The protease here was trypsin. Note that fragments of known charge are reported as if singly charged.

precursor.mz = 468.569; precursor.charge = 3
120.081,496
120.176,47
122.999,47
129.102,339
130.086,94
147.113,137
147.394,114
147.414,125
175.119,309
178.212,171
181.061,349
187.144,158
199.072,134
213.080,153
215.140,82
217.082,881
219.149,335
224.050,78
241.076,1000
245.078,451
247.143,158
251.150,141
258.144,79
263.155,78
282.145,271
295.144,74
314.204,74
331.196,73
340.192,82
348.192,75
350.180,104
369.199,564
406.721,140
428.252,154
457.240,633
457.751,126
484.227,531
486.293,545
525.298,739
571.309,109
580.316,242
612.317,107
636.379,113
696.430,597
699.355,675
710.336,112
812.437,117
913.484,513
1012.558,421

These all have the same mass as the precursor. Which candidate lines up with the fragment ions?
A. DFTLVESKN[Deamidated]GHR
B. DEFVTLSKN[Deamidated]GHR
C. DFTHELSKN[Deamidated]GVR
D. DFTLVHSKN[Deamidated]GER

Option B, DEFVTLSKN[Deamidated]GHR. b and y ion matches: 7 for A, 13 for B, 2 for C and 2 for D.

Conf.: 0.99
Ion assignments: immonium F = 120.081 | y1 = 175.119 | TL-CO internal = 187.144 | TL internal = 215.140 | a2 = 217.082 | FV-CO internal = 219.149 | b2 = 245.078 | FV internal = 247.143 | FVT internal = 348.192 | y6++ = 350.180 | y3 = 369.199 | y7++ = 406.721 | y8++ = 457.240 | y4 = 484.227 | y10-H2O++ = 571.309 | y10++ = 580.316 | y5 = 612.317 | y6 = 699.355 | y7 = 812.437 | y8 = 913.484 | y9 = 1012.558